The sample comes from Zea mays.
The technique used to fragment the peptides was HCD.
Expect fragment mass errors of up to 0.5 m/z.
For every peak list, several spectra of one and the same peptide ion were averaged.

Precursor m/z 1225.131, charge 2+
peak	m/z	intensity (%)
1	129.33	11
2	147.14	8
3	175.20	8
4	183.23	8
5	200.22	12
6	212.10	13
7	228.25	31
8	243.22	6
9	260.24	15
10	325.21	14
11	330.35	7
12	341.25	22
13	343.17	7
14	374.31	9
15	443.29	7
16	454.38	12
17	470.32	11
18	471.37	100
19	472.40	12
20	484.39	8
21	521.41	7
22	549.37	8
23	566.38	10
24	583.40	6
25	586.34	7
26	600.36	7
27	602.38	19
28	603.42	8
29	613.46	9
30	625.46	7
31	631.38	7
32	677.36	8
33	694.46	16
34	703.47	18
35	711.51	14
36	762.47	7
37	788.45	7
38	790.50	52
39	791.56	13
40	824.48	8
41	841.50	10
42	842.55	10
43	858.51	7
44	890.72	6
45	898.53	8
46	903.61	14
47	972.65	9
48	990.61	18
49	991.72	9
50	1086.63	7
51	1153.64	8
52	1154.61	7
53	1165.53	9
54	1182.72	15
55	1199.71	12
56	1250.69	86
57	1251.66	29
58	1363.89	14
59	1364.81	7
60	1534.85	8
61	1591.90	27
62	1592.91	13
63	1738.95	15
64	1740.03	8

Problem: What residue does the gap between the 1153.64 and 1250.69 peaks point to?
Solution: Spacing 97.05 -> proline (P), residue mass 97.05.

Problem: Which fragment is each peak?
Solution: y4 at 471.37 | y11 at 1250.69 | y7 at 790.50 | b2 at 228.25 | y11 13C at 1251.66 | y15 at 1591.90 | b3 at 341.25 | y5 at 602.38 | y9 at 990.61 | y6 at 703.47 | b7-NH3 at 694.46 | y16 at 1738.95 | y2 at 260.24 | b12-NH3 at 1182.72 | y8 at 903.61 | y12 at 1363.89 | b7 at 711.51 | y7 13C at 791.56 | y15 13C at 1592.91 | y4 13C at 472.40 | a2 at 200.22 | y4-NH3 at 454.38 | b12 at 1199.71 | b6-NH3 at 566.38 | b8-NH3 at 841.50 | b10 at 972.65 | y3 at 374.31 | y9 13C at 991.72 | y16 13C at 1740.03 | y14 at 1534.85 | y10 at 1153.64 | b9-NH3 at 898.53 | y1 at 147.14 | y5 13C at 603.42 | y12 13C at 1364.81 | b11 at 1086.63 | b8 at 858.51 | y10 13C at 1154.61 | y2-NH3 at 243.22 | b6 at 583.40

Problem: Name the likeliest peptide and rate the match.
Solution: LNLAGNQFGGNLPYSISTMPNLK
Probability correct: 99%

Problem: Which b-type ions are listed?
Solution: b2, b3, b6, b7, b8, b10, b11 and b12.

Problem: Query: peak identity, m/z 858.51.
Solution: Assignment for m/z 858.51: b8, i.e. the first 8 residues (LNLAGNQF), charge 1+.

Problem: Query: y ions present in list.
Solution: y1, y2, y3, y4, y5, y6, y7, y8, y9, y10, y11, y12, y14, y15 and y16.